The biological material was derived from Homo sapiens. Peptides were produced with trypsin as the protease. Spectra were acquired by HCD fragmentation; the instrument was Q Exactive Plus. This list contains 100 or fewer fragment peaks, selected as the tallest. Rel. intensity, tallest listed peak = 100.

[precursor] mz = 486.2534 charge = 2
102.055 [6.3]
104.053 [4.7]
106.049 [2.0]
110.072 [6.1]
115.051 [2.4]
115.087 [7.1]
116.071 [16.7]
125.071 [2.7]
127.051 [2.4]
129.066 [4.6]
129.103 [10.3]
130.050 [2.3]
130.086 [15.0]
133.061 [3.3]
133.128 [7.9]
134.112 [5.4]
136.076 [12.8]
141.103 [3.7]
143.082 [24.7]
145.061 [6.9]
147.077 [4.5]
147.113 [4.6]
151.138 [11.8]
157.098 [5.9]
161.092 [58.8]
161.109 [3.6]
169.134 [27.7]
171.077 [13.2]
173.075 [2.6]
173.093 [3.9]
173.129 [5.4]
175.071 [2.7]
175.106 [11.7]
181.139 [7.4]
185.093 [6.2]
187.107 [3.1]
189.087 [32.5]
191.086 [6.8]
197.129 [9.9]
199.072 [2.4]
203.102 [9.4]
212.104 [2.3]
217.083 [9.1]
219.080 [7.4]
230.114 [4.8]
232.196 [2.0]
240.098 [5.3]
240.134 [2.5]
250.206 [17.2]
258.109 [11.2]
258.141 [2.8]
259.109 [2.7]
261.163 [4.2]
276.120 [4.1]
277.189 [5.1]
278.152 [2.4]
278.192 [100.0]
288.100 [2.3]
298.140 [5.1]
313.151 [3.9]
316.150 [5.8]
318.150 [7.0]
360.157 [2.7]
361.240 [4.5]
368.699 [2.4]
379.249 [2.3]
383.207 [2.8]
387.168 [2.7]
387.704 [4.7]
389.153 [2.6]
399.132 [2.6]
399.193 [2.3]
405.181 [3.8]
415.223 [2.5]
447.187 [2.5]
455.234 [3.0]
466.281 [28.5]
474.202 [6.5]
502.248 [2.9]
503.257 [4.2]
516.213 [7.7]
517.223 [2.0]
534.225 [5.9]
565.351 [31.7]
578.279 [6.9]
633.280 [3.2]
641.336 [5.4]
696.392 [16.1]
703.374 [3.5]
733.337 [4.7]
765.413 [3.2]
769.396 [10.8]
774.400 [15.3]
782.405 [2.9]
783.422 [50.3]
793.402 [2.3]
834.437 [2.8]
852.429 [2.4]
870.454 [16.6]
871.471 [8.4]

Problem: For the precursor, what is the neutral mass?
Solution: 970.492 Da, where the mass equals 2 times (m/z − 1.00728).

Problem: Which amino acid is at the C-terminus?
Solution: K, that is, lysine.

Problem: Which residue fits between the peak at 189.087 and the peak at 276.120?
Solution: Observed 87.033, residue mass 87.032, matched to serine (S).

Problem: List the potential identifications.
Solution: {"TSSMVSEVK[+4.0251]": 0.99}

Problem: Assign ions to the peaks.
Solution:
102.06 imm. E
104.05 imm. M
133.13 y1-H2O+
134.11 y1-NH3+
151.14 y1+
161.09 a2+
171.08 b2-H2O+
189.09 b2+
232.20 y2-H2O+
250.21 y2+
258.11 b3-H2O+
276.12 b3+
298.14 internal-VSE-H2O
316.15 internal-VSE
318.15 internal-SMV
361.24 y3-H2O+
379.25 y3+
383.21 y7-H2O++
389.15 b4-H2O+
405.18 internal-SSMV
466.28 y4+
565.35 y5+
696.39 y6+
765.41 y7-H2O+
783.42 y7+
870.45 y8+

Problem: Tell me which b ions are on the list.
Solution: b2 and b3.

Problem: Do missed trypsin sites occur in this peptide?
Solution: No, none.

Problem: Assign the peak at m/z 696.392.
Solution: m/z 696.392 = y6+; the last 6 residues (MVSEVK), charge 1+.

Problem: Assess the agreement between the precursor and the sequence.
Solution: The calculated m/z is 486.2544, so the error is -2.1 ppm.